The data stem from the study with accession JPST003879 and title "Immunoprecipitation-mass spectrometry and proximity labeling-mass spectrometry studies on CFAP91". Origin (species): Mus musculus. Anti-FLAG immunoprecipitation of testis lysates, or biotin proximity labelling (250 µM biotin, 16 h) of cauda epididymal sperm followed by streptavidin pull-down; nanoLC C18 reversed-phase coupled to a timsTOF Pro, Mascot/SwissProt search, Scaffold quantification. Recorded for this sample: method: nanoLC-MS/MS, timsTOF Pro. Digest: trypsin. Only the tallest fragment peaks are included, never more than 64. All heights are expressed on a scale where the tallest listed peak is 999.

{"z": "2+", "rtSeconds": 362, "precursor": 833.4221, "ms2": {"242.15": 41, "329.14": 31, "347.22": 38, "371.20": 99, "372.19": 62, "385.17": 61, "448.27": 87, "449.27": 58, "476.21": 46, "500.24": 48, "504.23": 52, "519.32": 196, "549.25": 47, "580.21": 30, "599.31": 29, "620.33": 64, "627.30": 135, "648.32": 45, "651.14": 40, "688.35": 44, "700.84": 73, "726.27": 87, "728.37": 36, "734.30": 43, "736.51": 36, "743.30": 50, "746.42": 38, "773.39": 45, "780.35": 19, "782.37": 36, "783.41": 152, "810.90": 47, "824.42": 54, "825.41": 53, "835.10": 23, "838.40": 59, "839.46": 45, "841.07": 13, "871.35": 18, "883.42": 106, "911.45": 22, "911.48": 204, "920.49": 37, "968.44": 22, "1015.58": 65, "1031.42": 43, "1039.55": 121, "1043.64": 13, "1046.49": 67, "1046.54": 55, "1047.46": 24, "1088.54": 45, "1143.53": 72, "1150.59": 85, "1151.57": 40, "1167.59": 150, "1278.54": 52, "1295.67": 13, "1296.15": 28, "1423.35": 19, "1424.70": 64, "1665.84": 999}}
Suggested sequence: [+57.0215]-LAEQQQQYTATVTK, leaning
Annotation:
b2: 242.15
AEQ internal: 329.14
b3: 371.20
y4: 448.27
y5: 519.32
b5: 627.30
y11²⁺: 648.32
y7: 783.41
prec-H2O²⁺: 824.42
b7: 883.42
y8: 911.48
y9: 1039.55
b8: 1046.49
y10-NH3: 1150.59
y10: 1167.59
y11: 1295.67
y12: 1424.70
prec: 1665.84